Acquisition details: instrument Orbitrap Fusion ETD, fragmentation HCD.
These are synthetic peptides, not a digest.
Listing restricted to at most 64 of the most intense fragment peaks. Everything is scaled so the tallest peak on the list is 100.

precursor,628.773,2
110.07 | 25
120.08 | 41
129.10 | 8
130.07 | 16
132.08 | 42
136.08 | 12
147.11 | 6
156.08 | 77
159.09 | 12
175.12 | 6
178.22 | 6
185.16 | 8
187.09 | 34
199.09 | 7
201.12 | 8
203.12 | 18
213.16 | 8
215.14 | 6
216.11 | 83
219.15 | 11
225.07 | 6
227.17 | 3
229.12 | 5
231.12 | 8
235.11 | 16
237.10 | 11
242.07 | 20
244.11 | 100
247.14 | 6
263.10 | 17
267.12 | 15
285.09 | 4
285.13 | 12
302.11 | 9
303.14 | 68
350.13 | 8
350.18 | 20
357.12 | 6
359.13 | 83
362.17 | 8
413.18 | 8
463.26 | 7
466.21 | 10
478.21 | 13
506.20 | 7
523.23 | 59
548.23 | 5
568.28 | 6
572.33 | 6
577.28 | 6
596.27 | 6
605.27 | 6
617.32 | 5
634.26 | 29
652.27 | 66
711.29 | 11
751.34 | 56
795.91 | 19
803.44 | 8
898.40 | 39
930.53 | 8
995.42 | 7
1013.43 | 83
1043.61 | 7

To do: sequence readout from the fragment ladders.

The precursor m/z of 628.773 at charge 2+ translates to a neutral mass of 1255.531 Da.

Series: y; read from: C-terminus; start: water plus a proton (19.018):
y1 156.08: +137.06 = H
y2 303.14: +147.06 = F
y3 466.21: +163.07 = Y
y4 523.23: +57.02 = G
y5 652.27: +129.04 = E
y6 751.34: +99.07 = V
y7 898.40: +147.06 = F
y8 1013.43: +115.03 = D
The whole peptide (MH+) lies 243.11 above the last y ion, matching a mass that would fit D + K, or G + W

b fragments, read from the N-terminus, starting with one proton (1.007):
b2 244.11: +243.10 = a mass that would fit D + K, or D + Q, or E + N, or G + W
b3 359.13: +115.02 = D
b4 506.20: +147.07 = F
b5 605.27: +99.07 = V

Result: <243.10>DFVEGYFH, incomplete where a mass is shown.

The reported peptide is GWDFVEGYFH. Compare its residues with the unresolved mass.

Gap 243.10 -> GW (243.101)
Peptide mass: 1255.530 Da (calculated).

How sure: firm, 99%
Peaks accounted for:
m/z 110.07: immonium H
m/z 120.08: immonium F
m/z 136.08: immonium Y
m/z 156.08: y1
m/z 159.09: immonium W
m/z 201.12: int VE-28
m/z 216.11: a2
m/z 219.15: int FV-28
m/z 229.12: int VE
m/z 235.11: int DF-28
m/z 244.11: b2
m/z 247.14: int FV
m/z 263.10: int DF
m/z 285.13: y2-18
m/z 302.11: int WD
m/z 303.14: y2
m/z 350.13: int EGY
m/z 359.13: b3
m/z 362.17: int DFV
m/z 466.21: y3
m/z 478.21: a4
m/z 506.20: b4
m/z 523.23: y4
m/z 577.28: a5
m/z 605.27: b5
m/z 634.26: y5-18
m/z 652.27: y5
m/z 751.34: y6
m/z 898.40: y7
m/z 995.42: y8-18
m/z 1013.43: y8